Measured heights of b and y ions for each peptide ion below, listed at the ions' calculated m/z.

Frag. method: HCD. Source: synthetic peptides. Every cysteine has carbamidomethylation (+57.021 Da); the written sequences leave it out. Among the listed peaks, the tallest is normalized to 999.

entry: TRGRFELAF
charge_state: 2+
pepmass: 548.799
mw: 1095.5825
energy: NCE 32
peaks:
  166.086: 947  # y1
  236.143: 146  # b4²⁺
  237.123: 527  # y2
  258.156: 107  # b2
  309.677: 100  # b5²⁺
  350.207: 44  # y3
  374.198: 999  # b6²⁺
  430.741: 343  # b7²⁺
  466.259: 775  # b8²⁺
  471.279: 70  # b4
  498.275: 156  # y8²⁺
  839.441: 545  # y7

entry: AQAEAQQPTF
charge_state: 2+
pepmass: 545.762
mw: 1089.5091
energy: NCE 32
peaks:
  166.086: 485  # y1
  200.103: 999  # b2
  267.134: 569  # y2
  271.140: 432  # b3
  364.187: 800  # y3
  400.183: 251  # b4
  471.220: 249  # b5
  599.278: 351  # b6
  727.337: 211  # b7

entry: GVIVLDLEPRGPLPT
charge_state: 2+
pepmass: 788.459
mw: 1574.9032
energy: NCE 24
peaks:
  157.097: 27  # b2
  217.118: 529  # y2
  270.181: 462  # b3
  330.202: 6  # y3
  369.250: 420  # b4
  427.255: 10  # y4
  482.334: 199  # b5
  484.277: 43  # y5
  490.282: 4  # y9²⁺
  575.335: 5  # b11²⁺
  597.361: 166  # b6
  604.338: 24  # y11²⁺
  623.861: 7  # b12²⁺
  640.378: 27  # y6
  653.872: 62  # y12²⁺
  680.403: 30  # b13²⁺
  710.445: 167  # b7
  728.930: 16  # b14²⁺
  737.430: 999  # y7
  839.487: 220  # b8
  866.473: 355  # y8
  936.540: 11  # b9
  979.557: 218  # y9
  1092.641: 36  # b10
  1094.584: 515  # y10
  1149.663: 14  # b11
  1207.668: 413  # y11
  1246.715: 4  # b12
  1306.737: 114  # y12
  1359.799: 286  # b13
  1419.821: 6  # y13

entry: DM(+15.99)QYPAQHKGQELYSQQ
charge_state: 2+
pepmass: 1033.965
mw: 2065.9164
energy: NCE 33
peaks:
  147.076: 303  # y1
  263.070: 613  # b2
  275.135: 147  # y2
  362.167: 163  # y3
  391.128: 999  # b3
  525.230: 120  # y4
  554.192: 274  # b4
  638.314: 23  # y5
  650.791: 19  # b11²⁺
  715.312: 46  # b12²⁺
  757.373: 129  # y13²⁺
  771.854: 48  # b13²⁺
  838.905: 44  # y14²⁺
  850.340: 23  # b7
  853.386: 43  # b14²⁺
  895.416: 23  # y7
  896.902: 26  # b15²⁺
  952.437: 23  # y8
  960.931: 22  # b16²⁺
  976.452: 17  # y16²⁺
  987.399: 45  # b8
  1080.532: 75  # y9
  1115.494: 27  # b9
  1217.591: 71  # y10
  1300.574: 20  # b11
  1345.650: 19  # y11
  1416.687: 23  # y12
  1513.739: 135  # y13

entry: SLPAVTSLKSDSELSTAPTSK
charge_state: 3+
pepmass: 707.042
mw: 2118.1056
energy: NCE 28
peaks:
  147.113: 105  # y1
  201.123: 733  # b2
  234.145: 47  # y2
  298.176: 87  # b3
  369.213: 111  # b4
  432.245: 472  # y4
  468.282: 58  # b5
  503.282: 185  # y5
  568.278: 54  # y11²⁺
  569.329: 92  # b6
  604.330: 258  # y6
  658.341: 130  # b13²⁺
  675.841: 182  # y13²⁺
  691.362: 797  # y7
  732.383: 127  # y14²⁺
  775.899: 169  # y15²⁺
  804.446: 249  # y8
  808.923: 70  # b16²⁺
  826.423: 648  # y16²⁺
  875.957: 493  # y17²⁺
  911.476: 294  # y18²⁺
  960.002: 999  # y19²⁺
  1222.580: 108  # y12

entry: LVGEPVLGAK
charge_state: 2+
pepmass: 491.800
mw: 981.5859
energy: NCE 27
peaks:
  147.113: 7  # y1
  213.160: 268  # b2
  218.150: 3  # y2
  244.166: 7  # y5²⁺
  270.181: 36  # b3
  275.171: 32  # y3
  292.692: 13  # y6²⁺
  388.255: 31  # y4
  399.224: 35  # b4
  435.258: 21  # y9²⁺
  487.324: 3  # y5
  496.277: 13  # b5
  584.377: 264  # y6
  595.345: 4  # b6
  708.429: 1  # b7
  713.419: 23  # y7
  770.441: 999  # y8
  869.509: 99  # y9

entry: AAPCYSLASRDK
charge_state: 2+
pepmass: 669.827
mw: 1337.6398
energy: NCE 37
peaks:
  143.081: 97  # b2
  147.113: 140  # y1
  505.273: 187  # y4
  550.264: 133  # y9²⁺
  576.310: 287  # y5
  598.790: 564  # y10²⁺
  689.394: 207  # y6
  776.426: 719  # y7
  939.489: 999  # y8
  1099.520: 651  # y9
  1196.573: 290  # y10

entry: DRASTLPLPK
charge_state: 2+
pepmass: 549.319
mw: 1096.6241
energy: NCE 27
peaks:
  147.113: 43  # y1
  244.166: 999  # y2
  272.135: 17  # b2
  322.672: 14  # b6²⁺
  343.172: 2  # b3
  357.250: 12  # y3
  371.198: 102  # b7²⁺
  427.740: 8  # b8²⁺
  430.204: 3  # b4
  454.302: 85  # y4
  476.267: 23  # b9²⁺
  491.806: 299  # y9²⁺
  531.252: 19  # b5
  567.386: 9  # y5
  644.336: 225  # b6
  668.434: 4  # y6
  741.389: 14  # b7
  755.466: 9  # y7
  854.473: 690  # b8

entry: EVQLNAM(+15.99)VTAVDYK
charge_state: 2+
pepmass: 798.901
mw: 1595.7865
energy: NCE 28
peaks:
  147.113: 180  # y1
  229.118: 184  # b2
  310.176: 626  # y2
  357.177: 999  # b3
  425.203: 700  # y3
  470.261: 153  # b4
  471.734: 16  # y8²⁺
  507.252: 24  # y9²⁺
  524.271: 261  # y4
  564.274: 43  # y10²⁺
  584.304: 51  # b5
  595.309: 316  # y5
  620.816: 84  # y11²⁺
  655.341: 108  # b6
  684.845: 148  # y12²⁺
  696.356: 594  # y6
  734.379: 17  # y13²⁺
  795.425: 386  # y7
  802.376: 39  # b7
  901.445: 26  # b8
  942.460: 403  # y8
  1002.492: 14  # b9
  1013.497: 544  # y9
  1073.530: 22  # b10
  1127.540: 866  # y10
  1240.624: 449  # y11
  1287.625: 23  # b12
  1368.683: 97  # y12

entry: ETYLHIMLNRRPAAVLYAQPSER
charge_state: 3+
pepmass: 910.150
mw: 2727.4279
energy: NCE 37
peaks:
  175.119: 999  # y1
  231.098: 176  # b2
  394.161: 297  # b3
  488.246: 293  # y4
  616.305: 331  # y5
  644.304: 565  # b5
  687.342: 226  # y6
  714.382: 174  # b11²⁺
  729.397: 216  # y13²⁺
  757.388: 202  # b6
  850.405: 305  # y7
  888.428: 132  # b7
  963.489: 418  # y8
  1021.554: 132  # b17²⁺
  1043.073: 439  # y18²⁺
  1057.072: 237  # b18²⁺
  1111.602: 162  # y19²⁺
  1121.102: 590  # b19²⁺
  1133.595: 162  # y10
  1168.144: 172  # y20²⁺
  1277.665: 252  # b22²⁺
  1301.685: 675  # y12

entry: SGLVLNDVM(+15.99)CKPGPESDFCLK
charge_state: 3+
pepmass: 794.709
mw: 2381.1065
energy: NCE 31
peaks:
  145.061: 48  # b2
  147.113: 108  # y1
  258.145: 999  # b3
  260.197: 80  # y2
  357.213: 355  # b4
  420.228: 91  # y3
  470.297: 80  # b5
  567.296: 160  # y4
  575.266: 114  # y10²⁺
  639.313: 47  # y11²⁺
  682.323: 47  # y5
  719.329: 68  # y12²⁺
  769.355: 74  # y6
  792.846: 224  # y13²⁺
  842.381: 200  # y14²⁺
  899.894: 109  # y15²⁺
  956.916: 436  # y16²⁺
  981.950: 192  # b18²⁺
  995.450: 71  # y8
  1013.458: 550  # y17²⁺
  1052.472: 93  # y9
  1062.992: 122  # y18²⁺
  1149.525: 676  # y10
  1277.620: 46  # y11

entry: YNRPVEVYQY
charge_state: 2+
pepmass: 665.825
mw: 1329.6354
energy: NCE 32
peaks:
  182.081: 187  # y1
  278.114: 18  # b2
  310.140: 98  # y2
  380.193: 71  # b6²⁺
  429.727: 70  # b7²⁺
  434.215: 155  # b3
  473.203: 16  # y3
  511.259: 20  # b8²⁺
  531.267: 8  # b4
  630.336: 88  # b5
  759.378: 999  # b6
  858.447: 858  # b7
  1021.510: 463  # b8
  1053.536: 14  # y8
  1149.569: 109  # b9
  1167.579: 12  # y9